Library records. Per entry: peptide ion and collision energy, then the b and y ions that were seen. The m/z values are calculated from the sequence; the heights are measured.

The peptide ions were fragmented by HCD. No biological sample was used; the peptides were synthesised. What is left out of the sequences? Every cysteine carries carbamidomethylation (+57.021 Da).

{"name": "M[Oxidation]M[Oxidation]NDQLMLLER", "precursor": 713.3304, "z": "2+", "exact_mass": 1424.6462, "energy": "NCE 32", "mzs": [661.37,1131.58,530.33,774.45,417.25,902.51,1017.54,304.16,295.08,175.12,524.15,652.21,409.12,765.29,1278.62,639.81,896.33,1009.42], "intensities": [999,859,745,667,666,547,523,392,375,352,156,77,72,55,44,44,26,11], "ion": ["y(5)","y(9)","y(4)","y(6)","y(3)","y(7)","y(8)","y(2)","b(2)","y(1)","b(4)","b(5)","b(3)","b(6)","y(10)","y(10)++","b(7)","b(8)"]}

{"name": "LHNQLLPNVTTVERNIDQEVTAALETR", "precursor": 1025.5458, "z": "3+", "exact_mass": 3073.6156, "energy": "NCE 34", "mzs": [1178.61,251.15,1412.74,1235.15,606.34,1291.69,1117.58,493.25,719.42,365.19,1355.72,276.17,175.12,808.42,860.48,761.42,1023.53,1232.61,1073.06,1157.61], "intensities": [999,601,452,312,292,243,239,229,182,169,158,153,103,67,54,47,43,42,35,33], "ion": ["y(21)++","b(2)","y(25)++","y(22)++","b(5)","y(23)++","y(10)","b(4)","b(6)","b(3)","y(24)++","y(2)","y(1)","y(14)++","y(8)","y(7)","y(18)++","y(11)","y(19)++","b(20)++"]}

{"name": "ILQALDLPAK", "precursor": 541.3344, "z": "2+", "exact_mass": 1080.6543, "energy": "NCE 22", "mzs": [855.49,727.43,227.18,428.25,355.23,656.40,484.79,543.31,315.20,426.27,968.58,539.36,767.47,654.38,147.11,218.15,328.70,935.56,864.52], "intensities": [999,638,601,549,331,248,229,214,208,142,99,66,59,56,27,16,13,9,5], "ion": ["y(8)","y(7)","b(2)","y(8)++","b(3)","y(6)","y(9)++","y(5)","y(3)","b(4)","y(9)","b(5)","b(7)","b(6)","y(1)","y(2)","y(6)++","b(9)","b(8)"]}

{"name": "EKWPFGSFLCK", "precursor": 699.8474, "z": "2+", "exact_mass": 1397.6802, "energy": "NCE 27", "mzs": [955.47,444.22,1141.55,571.28,258.14,711.35,858.42,478.24,307.14,147.11,654.33,635.33,567.30,420.23,688.35,541.28,1092.55], "intensities": [999,512,295,158,130,85,72,41,41,38,29,25,21,19,12,10,8], "ion": ["y(8)","b(3)","y(9)","y(9)++","b(2)","y(6)","y(7)","y(8)++","y(2)","y(1)","y(5)","y(10)++","y(4)","y(3)","b(5)","b(4)","b(9)"]}

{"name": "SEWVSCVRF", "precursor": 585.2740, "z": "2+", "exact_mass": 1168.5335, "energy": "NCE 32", "mzs": [668.32,767.39,953.47,217.08,403.16,166.09,581.29,322.19,421.26], "intensities": [999,608,438,186,176,146,115,62,56], "ion": ["y(5)","y(6)","y(7)","b(2)","b(3)","y(1)","y(4)","y(2)","y(3)"]}

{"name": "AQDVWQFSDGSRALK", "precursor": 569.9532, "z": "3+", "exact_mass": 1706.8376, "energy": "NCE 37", "mzs": [980.52,833.45,631.39,147.11,200.10,315.13,1108.57,647.83,746.42,316.20,554.79,490.76,417.23,754.88], "intensities": [999,658,514,486,465,444,316,245,212,73,66,66,64,55], "ion": ["y(9)","y(8)","y(6)","y(1)","b(2)","b(3)","y(10)","y(11)++","y(7)","y(6)++","y(10)++","y(9)++","y(8)++","y(13)++"]}

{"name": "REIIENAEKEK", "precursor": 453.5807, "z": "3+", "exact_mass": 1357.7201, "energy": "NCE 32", "mzs": [399.24,512.32,641.36,604.33,718.37,533.29,286.15,404.25,755.40,276.16,847.42,302.67,147.11,359.69,606.81,955.48,826.44,424.21,321.18,256.66,413.72,378.21,202.63,267.15,480.75,960.50,200.12,1083.58,542.29], "intensities": [999,660,327,217,182,171,162,141,132,86,81,63,58,55,42,35,26,17,15,15,13,10,9,6,4,3,2,2,2], "ion": ["b(3)","b(4)","b(5)","y(5)","y(6)","y(4)","b(2)","y(3)","b(6)","y(2)","y(7)","y(5)++","y(1)","y(6)++","b(10)++","b(8)","b(7)","y(7)++","b(5)++","b(4)++","b(7)++","b(6)++","y(3)++","y(4)++","y(8)++","y(8)","b(3)++","b(9)","b(9)++"]}

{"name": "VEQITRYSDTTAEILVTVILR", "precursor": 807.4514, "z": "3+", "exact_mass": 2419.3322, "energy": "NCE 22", "mzs": [747.86,700.47,804.40,813.56,601.40,860.94,500.36,926.64,401.29,1055.68,910.48,961.00,288.20,683.34,1494.71,175.12,597.29,1126.72,229.12,1365.66,1294.63,1193.58,647.82,463.82,1096.62,1067.08,1092.53,727.41,357.18,890.47,470.26], "intensities": [999,912,727,686,560,410,277,218,216,210,164,155,146,127,108,82,66,63,52,49,45,40,39,36,36,36,32,27,26,24,24], "ion": ["b(13)++","y(6)","b(14)++","y(7)","y(5)","b(15)++","y(4)","y(8)","y(3)","y(9)","b(16)++","b(17)++","y(2)","b(12)++","b(13)","y(1)","b(10)++","y(10)","b(2)","b(12)","b(11)","b(10)","b(11)++","y(8)++","y(19)++","b(19)++","b(9)","b(6)","b(3)","b(7)","b(4)"]}

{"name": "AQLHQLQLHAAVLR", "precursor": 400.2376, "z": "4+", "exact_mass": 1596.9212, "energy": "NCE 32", "mzs": [529.35,458.31,666.40,429.25,333.71,175.12,779.49,387.27,510.82,907.55,643.38,200.10,288.20,574.85,390.25,1020.63,466.95,450.25,454.28,1148.69,691.39,578.30,313.19,819.45,932.53], "intensities": [999,505,444,385,342,212,184,151,134,111,111,107,89,85,76,67,48,43,42,18,16,12,9,9,7], "ion": ["y(5)","y(4)","y(6)","y(11)+++","y(6)++","y(1)","y(7)","y(3)","y(9)++","y(8)","y(11)++","b(2)","y(2)","y(10)++","y(7)++","y(9)","y(12)+++","b(4)","y(8)++","y(10)","b(6)","b(5)","b(3)","b(7)","b(8)"]}

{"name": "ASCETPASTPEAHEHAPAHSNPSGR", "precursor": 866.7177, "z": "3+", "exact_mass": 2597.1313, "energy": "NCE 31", "mzs": [1025.48,922.45,847.39,941.43,1130.54,1076.00,993.49,897.92,976.95,416.23,617.30,1259.59,549.20,734.35,1140.52,448.15,1396.65,319.11,754.36,698.83,530.27,1693.78,461.73,1467.68,159.08,175.12,497.25,825.40,565.78,1220.54,232.14,319.17,377.68,646.25,630.30], "intensities": [999,325,296,151,135,135,129,90,87,77,61,57,57,55,53,52,52,48,45,40,32,29,27,26,23,17,15,14,14,13,9,9,9,8,8], "ion": ["y(20)++","y(9)","y(16)++","y(18)++","y(11)","y(21)++","y(10)","y(17)++","y(19)++","y(4)","y(6)","y(12)","b(5)","y(14)++","y(22)++","b(4)","y(13)","b(3)","y(7)","y(13)++","y(5)","y(16)","y(9)++","y(14)","b(2)","y(1)","y(10)++","y(8)","y(11)++","y(23)++","y(2)","y(3)","y(7)++","b(6)","y(12)++"]}

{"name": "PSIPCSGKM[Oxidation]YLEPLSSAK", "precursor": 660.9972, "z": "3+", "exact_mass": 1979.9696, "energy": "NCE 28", "mzs": [842.41,185.09,602.35,298.18,731.39,942.47,898.95,844.48,1007.54,793.88,392.21,713.87,827.41,1154.58,305.18,147.11,555.26,218.15,690.32,301.68,1426.72,569.26,670.35,577.79,505.30,1379.63,487.73,699.31,738.85,395.23,795.39,641.84,625.80], "intensities": [999,235,195,115,95,92,81,58,56,48,41,31,30,27,26,24,22,20,19,17,12,11,10,9,9,8,8,6,6,6,5,4,4], "ion": ["y(15)++","b(2)","y(6)","b(3)","y(7)","y(17)++","y(16)++","y(8)","y(9)","y(14)++","y(4)","y(13)++","b(8)","y(10)","y(3)","y(1)","b(5)","y(2)","b(12)++","y(6)++","y(13)","b(10)++","y(12)++","y(10)++","y(5)","b(12)","b(9)++","b(7)","b(13)++","b(4)","b(14)++","y(11)++","b(11)++"]}

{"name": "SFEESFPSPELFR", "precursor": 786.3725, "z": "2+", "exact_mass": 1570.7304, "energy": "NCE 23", "mzs": [845.45,1079.55,992.52,727.29,580.22,1208.59,493.19,235.11,364.15,661.37,748.40,1337.64,669.32,322.19,423.23,435.27,175.12,496.76,911.38,1250.56,824.35,1137.47,1397.63,564.31,742.86,604.80], "intensities": [999,149,149,108,102,73,72,68,65,64,40,35,28,22,16,14,14,13,9,7,6,5,4,4,3,2], "ion": ["y(7)","y(9)","y(8)","b(6)","b(5)","y(10)","b(4)","b(2)","b(3)","y(5)","y(6)","y(11)","y(11)++","y(2)","y(7)++","y(3)","y(1)","y(8)++","b(8)","b(11)","b(7)","b(10)","b(12)","y(4)","y(12)++","y(10)++"]}